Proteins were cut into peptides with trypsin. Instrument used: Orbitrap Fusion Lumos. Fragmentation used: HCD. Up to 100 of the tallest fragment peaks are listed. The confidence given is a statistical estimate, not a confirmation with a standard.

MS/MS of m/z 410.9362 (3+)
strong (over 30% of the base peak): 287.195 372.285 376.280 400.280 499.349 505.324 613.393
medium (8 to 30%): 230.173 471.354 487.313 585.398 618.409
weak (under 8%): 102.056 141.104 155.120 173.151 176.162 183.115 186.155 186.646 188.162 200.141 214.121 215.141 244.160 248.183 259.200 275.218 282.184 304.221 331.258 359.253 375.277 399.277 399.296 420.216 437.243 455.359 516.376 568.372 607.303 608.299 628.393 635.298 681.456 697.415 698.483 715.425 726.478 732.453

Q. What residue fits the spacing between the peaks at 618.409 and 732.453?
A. A difference of 114.044 is observed; it matches asparagine (N), residue mass 114.043.

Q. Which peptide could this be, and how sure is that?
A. (+229.16)-GIVNLEK(+229.16)
Confidence: very strong

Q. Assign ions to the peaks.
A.
- y1, 376.280
- y2, 505.324
- y3, 618.409
- y4, 732.453
- b1, 287.195
- b2, 400.280
- b3, 499.349
- b4, 613.393
- b5, 726.478
- y1-NH3, 359.253
- y2-H2O, 487.313
- y2-H2O++, 244.160
- y4-NH3, 715.425
- a1, 259.200
- a2, 372.285
- a3, 471.354
- a4, 585.398
- a5, 698.483
- internal VN, 214.121
- imm E, 102.056
- cleaved tag, 230.173

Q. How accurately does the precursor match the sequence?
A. The theoretical value, m/z 410.9322, yields a relative error of +9.6 ppm.